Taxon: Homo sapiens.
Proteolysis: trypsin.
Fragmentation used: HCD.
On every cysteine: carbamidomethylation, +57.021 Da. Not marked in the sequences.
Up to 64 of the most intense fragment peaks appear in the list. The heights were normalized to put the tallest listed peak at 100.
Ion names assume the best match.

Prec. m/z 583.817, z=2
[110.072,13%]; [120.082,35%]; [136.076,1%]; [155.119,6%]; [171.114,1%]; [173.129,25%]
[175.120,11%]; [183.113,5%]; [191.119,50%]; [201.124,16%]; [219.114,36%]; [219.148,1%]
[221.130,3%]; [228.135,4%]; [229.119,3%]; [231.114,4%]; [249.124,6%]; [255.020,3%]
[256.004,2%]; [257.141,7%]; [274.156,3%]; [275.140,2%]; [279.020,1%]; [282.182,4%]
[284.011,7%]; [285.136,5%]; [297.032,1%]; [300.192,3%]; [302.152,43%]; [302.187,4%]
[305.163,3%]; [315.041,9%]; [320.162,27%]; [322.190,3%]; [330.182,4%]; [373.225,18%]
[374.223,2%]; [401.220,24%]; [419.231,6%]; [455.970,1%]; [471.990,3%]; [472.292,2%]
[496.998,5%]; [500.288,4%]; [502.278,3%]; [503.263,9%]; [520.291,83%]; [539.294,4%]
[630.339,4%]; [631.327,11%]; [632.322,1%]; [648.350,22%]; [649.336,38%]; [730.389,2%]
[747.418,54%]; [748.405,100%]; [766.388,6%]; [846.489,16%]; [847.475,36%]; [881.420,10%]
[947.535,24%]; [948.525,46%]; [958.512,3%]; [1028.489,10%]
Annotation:
| m/z | ion |
|---|---|
| 120.08 | imm F |
| 173.13 | internal-TV-CO |
| 175.12 | y1 |
| 183.11 | internal-TV-H2O |
| 191.12 | a2 |
| 201.12 | internal-TV |
| 219.11 | b2 |
| 221.13 | internal-FT-CO |
| 229.12 | internal-VQ(+0.98) |
| 231.11 | internal-FT-H2O |
| 249.12 | internal-FT |
| 282.18 | internal-TVV-H2O |
| 300.19 | internal-TVV |
| 302.15 | b3-H2O |
| 305.16 | y2-NH3 |
| 320.16 | b3 |
| 322.19 | y2 |
| 401.22 | b4-H2O |
| 419.23 | b4 |
| 500.29 | b5-H2O |
| 502.28 | y4-H2O |
| 503.26 | y4-NH3 |
| 520.29 | y4 |
| 539.29 | y9-H2O²⁺ |
| 631.33 | y5-H2O |
| 649.34 | y5 |
| 730.39 | y6-H2O |
| 748.41 | y6 |
| 847.48 | y7 |
| 948.53 | y8 |
Top candidate: AFTVVQ(+0.98)PTFR
P(correct): 0.95
PTMs: deamidation on Q6; Matched intensity: 72%; Cleavages seen: 7 of 9; Taxon: Homo sapiens; Observed mass: 1165.619 Da; Order taken from the database: A1-F2, P7-T8